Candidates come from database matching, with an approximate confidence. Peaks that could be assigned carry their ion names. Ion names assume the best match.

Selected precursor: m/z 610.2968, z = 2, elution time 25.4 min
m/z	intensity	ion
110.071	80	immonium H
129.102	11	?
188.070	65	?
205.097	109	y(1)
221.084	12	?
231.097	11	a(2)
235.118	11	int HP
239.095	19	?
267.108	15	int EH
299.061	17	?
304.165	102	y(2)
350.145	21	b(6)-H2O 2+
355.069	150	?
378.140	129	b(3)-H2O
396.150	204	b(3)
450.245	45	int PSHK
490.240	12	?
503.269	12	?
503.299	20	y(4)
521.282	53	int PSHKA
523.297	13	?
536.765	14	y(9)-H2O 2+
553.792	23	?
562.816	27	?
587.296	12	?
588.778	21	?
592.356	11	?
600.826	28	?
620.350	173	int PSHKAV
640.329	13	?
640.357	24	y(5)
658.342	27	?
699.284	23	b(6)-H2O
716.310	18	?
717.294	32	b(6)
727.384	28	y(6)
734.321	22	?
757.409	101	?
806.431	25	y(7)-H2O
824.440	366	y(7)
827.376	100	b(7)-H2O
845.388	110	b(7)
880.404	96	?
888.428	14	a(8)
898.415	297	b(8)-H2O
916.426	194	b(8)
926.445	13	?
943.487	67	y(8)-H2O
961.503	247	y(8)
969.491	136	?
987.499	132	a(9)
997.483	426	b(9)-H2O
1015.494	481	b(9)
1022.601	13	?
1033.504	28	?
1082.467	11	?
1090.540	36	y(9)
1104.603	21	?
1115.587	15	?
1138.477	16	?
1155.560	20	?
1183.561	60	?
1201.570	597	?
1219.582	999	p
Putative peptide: EEHPSHKAVW
P(correct): 99%
Molecular formula: C55H78N16O16; Calculated mass: 1218.5782 Da; Matched intensity: 74%; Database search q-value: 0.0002; Protein match: BAG family molecular chaperone regulator 5 (BAG5, Q9UL15); Order not shown by the fragments: none

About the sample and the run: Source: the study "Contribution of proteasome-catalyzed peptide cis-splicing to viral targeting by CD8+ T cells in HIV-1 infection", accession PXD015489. Taxon: Homo sapiens. Protease treatment was omitted before the peptides were measured. These spectra were measured on Orbitrap Fusion Lumos.